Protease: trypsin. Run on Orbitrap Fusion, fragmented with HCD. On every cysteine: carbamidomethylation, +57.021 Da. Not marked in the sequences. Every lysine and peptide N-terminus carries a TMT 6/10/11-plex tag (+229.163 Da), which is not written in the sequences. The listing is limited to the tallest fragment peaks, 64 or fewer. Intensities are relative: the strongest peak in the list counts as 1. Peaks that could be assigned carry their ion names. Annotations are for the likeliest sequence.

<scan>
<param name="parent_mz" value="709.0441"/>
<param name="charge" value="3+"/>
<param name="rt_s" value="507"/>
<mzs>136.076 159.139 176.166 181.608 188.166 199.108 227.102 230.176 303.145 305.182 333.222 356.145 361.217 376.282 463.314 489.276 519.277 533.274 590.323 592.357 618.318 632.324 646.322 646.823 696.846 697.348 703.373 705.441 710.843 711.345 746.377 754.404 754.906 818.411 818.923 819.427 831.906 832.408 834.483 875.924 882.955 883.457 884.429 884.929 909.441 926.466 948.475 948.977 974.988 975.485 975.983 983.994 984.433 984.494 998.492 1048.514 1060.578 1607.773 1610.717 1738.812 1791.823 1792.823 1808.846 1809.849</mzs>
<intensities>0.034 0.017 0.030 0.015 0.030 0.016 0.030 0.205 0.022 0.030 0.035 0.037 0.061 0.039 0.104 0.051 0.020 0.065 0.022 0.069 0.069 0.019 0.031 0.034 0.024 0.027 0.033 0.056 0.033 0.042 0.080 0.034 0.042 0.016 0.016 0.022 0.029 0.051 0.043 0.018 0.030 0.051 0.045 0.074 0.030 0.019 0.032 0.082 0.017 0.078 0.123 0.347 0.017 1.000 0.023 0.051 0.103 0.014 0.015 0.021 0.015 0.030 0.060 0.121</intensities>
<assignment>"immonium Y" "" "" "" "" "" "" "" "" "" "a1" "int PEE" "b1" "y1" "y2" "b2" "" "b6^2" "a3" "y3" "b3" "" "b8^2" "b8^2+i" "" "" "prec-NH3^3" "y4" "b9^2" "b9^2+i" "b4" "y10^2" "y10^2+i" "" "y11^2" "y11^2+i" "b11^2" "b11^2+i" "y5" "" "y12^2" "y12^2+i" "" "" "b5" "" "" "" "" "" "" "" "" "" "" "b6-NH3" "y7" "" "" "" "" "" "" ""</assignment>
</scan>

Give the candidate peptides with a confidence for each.
MQEQYRPEEIESK, near certain

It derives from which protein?
Leucine--tRNA ligase (leuS, Q8XBN8), residues 1 to 13.